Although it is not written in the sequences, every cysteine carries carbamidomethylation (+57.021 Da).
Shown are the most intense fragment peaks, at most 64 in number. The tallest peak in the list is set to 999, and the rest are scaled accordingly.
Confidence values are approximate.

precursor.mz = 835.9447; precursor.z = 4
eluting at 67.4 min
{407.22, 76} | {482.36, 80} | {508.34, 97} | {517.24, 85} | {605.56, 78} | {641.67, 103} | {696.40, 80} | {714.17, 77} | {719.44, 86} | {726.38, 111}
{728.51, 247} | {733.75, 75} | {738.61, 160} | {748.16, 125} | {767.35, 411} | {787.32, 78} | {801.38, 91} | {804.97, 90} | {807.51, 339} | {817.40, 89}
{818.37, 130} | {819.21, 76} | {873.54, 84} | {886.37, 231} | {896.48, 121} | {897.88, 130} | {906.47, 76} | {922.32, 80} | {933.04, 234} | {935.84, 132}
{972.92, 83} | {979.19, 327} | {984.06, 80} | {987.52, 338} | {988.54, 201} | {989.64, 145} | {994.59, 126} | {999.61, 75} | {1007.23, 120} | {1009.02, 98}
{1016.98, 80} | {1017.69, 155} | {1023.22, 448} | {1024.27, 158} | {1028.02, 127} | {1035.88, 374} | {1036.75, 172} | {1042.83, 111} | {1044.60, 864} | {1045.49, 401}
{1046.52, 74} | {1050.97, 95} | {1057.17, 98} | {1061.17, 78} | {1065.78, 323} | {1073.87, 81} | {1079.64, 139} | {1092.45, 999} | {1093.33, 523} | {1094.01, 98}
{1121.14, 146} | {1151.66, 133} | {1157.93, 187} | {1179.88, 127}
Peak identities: 1092.45: b(19)++, 1044.60: y(10), 1045.49: y(10) 13C, 1035.88: b(18)++, 987.52: y(9), 988.54: y(9) 13C, 726.38: y(6), 508.34: y(4), 1050.97: y(19)++, 873.54: y(7), 407.22: y(3)
Best hit: VADKIQLINNMLDKVNEMIIGGGM[+15.9949]AFTFLK as its M+1 isotope
Chance of being right: 90%
Modifications: oxidation on M24; Elemental formula: C149H247N37O43S3; Monoisotopic mass: 3338.7441 Da; Intensity explained: 32%; Observed mass: 3339.750 Da (M+1 peak)

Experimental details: The sample was obtained from Rattus norvegicus. Recorded for this sample: strain: Brown Norway; material: retina. Enzyme: trypsin. For these measurements the instrument was LTQ Orbitrap Velos. Low-resolution MS/MS; allow 0.5 m/z on fragment masses.